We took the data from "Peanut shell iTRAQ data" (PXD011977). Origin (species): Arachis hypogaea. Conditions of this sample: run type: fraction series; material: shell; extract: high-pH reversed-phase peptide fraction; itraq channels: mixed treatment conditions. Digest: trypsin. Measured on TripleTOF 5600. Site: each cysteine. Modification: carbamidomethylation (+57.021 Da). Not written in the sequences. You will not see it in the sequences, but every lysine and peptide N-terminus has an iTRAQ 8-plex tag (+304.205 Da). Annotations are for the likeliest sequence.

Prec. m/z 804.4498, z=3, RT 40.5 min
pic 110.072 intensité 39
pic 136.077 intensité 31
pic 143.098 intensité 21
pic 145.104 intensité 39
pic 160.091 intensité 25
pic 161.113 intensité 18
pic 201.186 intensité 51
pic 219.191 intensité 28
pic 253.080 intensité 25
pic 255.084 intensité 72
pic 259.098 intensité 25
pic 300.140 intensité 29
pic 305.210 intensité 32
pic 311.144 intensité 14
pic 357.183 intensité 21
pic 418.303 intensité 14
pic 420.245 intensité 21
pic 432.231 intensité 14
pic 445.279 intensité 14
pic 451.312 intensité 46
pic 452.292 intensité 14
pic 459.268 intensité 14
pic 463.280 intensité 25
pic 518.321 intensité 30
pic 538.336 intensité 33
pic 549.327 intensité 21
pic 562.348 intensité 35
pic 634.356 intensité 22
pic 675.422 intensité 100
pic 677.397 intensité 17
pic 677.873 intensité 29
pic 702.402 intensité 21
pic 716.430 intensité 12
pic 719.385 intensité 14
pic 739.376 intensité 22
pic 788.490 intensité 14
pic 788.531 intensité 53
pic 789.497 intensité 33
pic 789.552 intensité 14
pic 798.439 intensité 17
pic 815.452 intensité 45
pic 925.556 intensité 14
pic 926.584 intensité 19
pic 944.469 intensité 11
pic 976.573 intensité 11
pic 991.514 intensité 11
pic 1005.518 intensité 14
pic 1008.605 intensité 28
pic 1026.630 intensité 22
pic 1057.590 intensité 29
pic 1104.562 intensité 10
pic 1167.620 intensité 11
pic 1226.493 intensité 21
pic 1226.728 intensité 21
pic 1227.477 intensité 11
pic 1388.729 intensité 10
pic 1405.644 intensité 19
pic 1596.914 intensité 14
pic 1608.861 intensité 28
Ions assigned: b4 (675.422); b5 (788.531); y1 (451.312); y4 (815.452); imm. H (110.072); b3 (562.348); tag ion (305.210); imm. Y (136.077); b10²⁺ (677.873); y6 (1057.590); b7-H2O (1008.605); b2 (463.280); b7 (1026.630); b8²⁺ (549.327); b9 (1226.728); p-H2O³⁺ (798.439); b2-H2O (445.279); b12 (1596.914); y7-H2O (1167.620)
Putative IDs:
- GTVLIHTAEQLENYSK, probability 0.99
Modified residues: only the fixed ones
Formula: C93[13C]14H175N27[15N]2O33
Precursor mass error: -1.7 ppm
Cleavages seen: 10 of 15
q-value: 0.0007
From protein: CCT-theta (Ahy_A10g046958, A0A445B155)
Species: Arachis hypogaea